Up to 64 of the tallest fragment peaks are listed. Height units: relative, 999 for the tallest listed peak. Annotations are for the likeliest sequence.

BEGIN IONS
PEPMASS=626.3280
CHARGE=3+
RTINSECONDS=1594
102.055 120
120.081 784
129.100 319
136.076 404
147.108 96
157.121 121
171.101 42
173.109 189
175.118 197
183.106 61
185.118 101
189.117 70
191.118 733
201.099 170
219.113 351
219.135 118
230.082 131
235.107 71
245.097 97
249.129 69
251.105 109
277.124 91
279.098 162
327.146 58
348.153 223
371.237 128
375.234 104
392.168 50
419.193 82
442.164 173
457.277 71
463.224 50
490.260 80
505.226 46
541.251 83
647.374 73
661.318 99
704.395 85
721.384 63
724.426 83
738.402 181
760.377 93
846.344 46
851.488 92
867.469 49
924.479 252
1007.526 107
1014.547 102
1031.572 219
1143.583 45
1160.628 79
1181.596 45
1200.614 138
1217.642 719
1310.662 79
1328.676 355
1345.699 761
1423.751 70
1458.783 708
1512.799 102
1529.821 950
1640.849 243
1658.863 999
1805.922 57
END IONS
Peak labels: 1658.863 is y14, 1529.821 is y13, 120.081 is imm F, 1345.699 is y11, 191.118 is a2, 1217.642 is y10, 1458.783 is y12, 136.076 is imm Y, 1328.676 is y11-NH3, 219.113 is b2, 1640.849 is y14-H2O, 348.153 is b3, 1031.572 is y8, 175.118 is y1, 738.402 is y6-NH3, 1200.614 is y10-NH3, 371.237 is y3, 102.055 is imm E, 1512.799 is y13-NH3, 1014.547 is y8-NH3, 851.488 is y7-NH3, 419.193 is b4, 1160.628 is y9, 721.384 is y12-NH3 2+, 1805.922 is y15, 1143.583 is y9-NH3
Proposed sequence: AFEALQGEYINNRPVR, high, 99%
Modifications: none | Share of listed intensity explained: 70% | Backbone bonds with an ion: 10 of 15 | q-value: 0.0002 | Measured neutral mass: 1875.962 Da | Order not fixed by the main ion series: Y9-R13, P14-V15

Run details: Digestion of the proteins employed trypsin.